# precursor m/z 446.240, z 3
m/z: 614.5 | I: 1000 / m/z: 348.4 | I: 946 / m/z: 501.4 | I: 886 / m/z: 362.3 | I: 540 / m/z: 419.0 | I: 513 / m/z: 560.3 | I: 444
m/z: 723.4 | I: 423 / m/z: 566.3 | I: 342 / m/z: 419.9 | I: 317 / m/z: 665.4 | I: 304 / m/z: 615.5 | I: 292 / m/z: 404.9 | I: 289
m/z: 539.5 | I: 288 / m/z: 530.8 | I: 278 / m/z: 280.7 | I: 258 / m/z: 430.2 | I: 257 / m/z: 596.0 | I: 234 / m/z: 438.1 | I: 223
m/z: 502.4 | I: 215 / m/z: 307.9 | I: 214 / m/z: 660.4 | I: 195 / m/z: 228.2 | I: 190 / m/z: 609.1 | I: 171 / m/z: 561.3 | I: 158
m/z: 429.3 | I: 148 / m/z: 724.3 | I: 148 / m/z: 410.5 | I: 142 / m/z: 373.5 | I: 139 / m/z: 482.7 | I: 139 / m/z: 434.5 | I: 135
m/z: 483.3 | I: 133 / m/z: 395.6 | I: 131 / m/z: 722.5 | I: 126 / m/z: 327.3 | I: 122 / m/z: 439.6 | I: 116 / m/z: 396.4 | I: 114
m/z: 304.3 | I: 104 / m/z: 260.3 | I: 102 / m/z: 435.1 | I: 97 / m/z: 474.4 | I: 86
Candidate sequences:
* C[Propionamide]RNDYIQILK	leaning, 70%
* something unlisted	doubtful, 30%
Annotated peaks: 614.5 = y5, 501.4 = y4, 362.3 = b5^2, 419.0 = b6^2, 560.3 = b4, 723.4 = b5, 615.5 = y5 isotope, 539.5 = b8^2, 280.7 = b4^2, 596.0 = b9^2, 502.4 = y4 isotope, 307.9 = y5^2, 561.3 = b4 isotope, 724.3 = b5 isotope, 373.5 = y3, 482.7 = b7^2, 260.3 = y2

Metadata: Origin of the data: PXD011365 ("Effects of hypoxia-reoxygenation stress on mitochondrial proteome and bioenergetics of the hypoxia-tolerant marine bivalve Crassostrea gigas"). The sample comes from Magallana gigas. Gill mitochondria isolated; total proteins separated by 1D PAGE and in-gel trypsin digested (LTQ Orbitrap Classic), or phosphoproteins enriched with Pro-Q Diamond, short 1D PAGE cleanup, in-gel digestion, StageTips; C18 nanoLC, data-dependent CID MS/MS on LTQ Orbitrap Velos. Recorded for this sample: material: gill mitochondria; extract: phosphoprotein-enriched mitochondrial proteins. Proteins were proteolysed with trypsin. Fragmentation technique: CID. Fragment m/z values are accurate only to about 0.5.